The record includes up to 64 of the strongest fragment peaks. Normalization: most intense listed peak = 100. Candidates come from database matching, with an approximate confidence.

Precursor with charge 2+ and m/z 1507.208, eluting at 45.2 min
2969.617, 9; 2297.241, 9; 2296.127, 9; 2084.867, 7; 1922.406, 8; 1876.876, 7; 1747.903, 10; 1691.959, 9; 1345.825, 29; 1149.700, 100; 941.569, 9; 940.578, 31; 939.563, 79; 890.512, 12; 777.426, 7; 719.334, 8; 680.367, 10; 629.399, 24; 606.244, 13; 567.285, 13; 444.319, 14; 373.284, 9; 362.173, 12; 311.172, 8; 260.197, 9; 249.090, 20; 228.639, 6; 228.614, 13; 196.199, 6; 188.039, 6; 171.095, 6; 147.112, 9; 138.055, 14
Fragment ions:
m/z 147.112: y1+ +K
m/z 260.197: y2+ +L
m/z 373.284: y3+ +I
m/z 444.319: y4+ +A
m/z 629.399: y6+ +NA
m/z 939.563: y9+ +PNV
m/z 1149.700: y11+ +PL
m/z 1345.825: y13+ +PV
m/z 249.090: b2+ +TM[Oxidation]
m/z 362.173: b3+ +L
m/z 606.244: b5+ +ED
m/z 719.334: b6+ +L
m/z 311.172: internal PNV
m/z 567.285: internal PNVNAA
Suggested sequence: TM[Oxidation]LEDLGMDDEGDDDPVPLPNVNAAILK
Reliability: 0.90
Theoretical neutral mass: 3012.3944 Da; Protein: S-phase kinase-associated protein 1 (SKP1, P63208); Residues: 29-56; Species: Homo sapiens; Measured neutral mass: 3012.401 Da; Stretches of unproven order: T1-M2, E4-D5, G7-D15, P16-V17, P18-L19, P20-V22, N23-A24

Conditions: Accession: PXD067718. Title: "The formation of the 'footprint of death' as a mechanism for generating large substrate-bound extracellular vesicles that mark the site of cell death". Sample origin: Homo sapiens. Sample details: strain: A431; treatment: BH3-mimetic cocktail (ABT-737 plus S63845); dose: 2.5 µM ABT-737, 0.5 µM S63845. enzyme=trypsin. Fragmentation by HCD; spectra measured on Orbitrap Eclipse.